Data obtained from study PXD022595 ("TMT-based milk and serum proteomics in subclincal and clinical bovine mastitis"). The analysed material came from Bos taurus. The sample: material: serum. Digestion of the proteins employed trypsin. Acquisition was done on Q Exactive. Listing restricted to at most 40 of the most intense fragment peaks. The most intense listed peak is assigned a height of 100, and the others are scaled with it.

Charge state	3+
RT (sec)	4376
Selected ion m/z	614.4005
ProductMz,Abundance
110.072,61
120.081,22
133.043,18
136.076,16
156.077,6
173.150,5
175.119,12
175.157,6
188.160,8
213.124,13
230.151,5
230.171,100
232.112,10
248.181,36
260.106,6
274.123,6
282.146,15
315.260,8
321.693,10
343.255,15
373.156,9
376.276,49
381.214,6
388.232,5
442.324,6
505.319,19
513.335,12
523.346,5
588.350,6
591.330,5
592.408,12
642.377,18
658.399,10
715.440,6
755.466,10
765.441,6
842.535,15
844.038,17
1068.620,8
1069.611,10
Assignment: (+229.16)-LVTDLTK(+229.16)VHK(+229.16), 0.99
Modified residues: a TMT 6/10/11-plex tag on the N-terminus, a TMT 6/10/11-plex tag on K7 and a TMT 6/10/11-plex tag on K10 | Precursor error: +2.3 ppm | Explained intensity: 43% | Cleavages seen: 5 of 9 | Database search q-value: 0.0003
Explained peaks:
y1	376.276
y2	513.335
b1	343.255
b2	442.324
b4	658.399
a1	315.260
immonium H	110.072
intact tag	230.171